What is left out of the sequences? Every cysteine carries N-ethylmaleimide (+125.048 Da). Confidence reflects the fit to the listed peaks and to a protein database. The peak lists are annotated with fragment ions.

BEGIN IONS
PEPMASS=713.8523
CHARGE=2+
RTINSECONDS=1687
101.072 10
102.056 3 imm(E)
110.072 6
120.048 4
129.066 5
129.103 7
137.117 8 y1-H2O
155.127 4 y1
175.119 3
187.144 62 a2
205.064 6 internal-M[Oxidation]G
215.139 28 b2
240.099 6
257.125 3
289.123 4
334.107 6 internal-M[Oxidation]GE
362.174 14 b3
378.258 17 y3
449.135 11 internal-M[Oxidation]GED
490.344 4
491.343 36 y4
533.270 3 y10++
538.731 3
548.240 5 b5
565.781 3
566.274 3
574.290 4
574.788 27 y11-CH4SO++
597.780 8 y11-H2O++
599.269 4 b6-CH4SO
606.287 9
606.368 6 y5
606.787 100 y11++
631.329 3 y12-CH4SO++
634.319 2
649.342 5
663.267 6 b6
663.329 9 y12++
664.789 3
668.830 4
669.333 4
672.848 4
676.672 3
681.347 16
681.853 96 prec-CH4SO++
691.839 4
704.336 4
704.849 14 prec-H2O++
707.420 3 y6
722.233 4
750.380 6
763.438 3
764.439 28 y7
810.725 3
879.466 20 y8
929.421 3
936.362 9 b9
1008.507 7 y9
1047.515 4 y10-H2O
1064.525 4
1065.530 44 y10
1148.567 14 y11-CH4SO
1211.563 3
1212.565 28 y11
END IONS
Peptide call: TIM[Oxidation]GEDGTDIGR[Label:13C(6)15N(4)]K[Label:13C(6)15N(2)] (firm)
Monoisotopic mass: 1425.6889 Da
Mass error: +0.8 ppm
Matched intensity: 81%
Cleavages seen: 11 of 12
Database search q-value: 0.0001
Order taken from the database: G11-R12

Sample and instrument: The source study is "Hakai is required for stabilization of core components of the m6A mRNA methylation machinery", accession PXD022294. In terms of species, the sample is from Drosophila melanogaster. Conditions of this sample: strain: S2R+; material: cells; silac mix: Hakai knockdown (heavy) vs lacZ control knockdown (light), forward. Proteins were cut into peptides with trypsin. Mass spectrometer: Q Exactive Plus. Fragmentation method: HCD.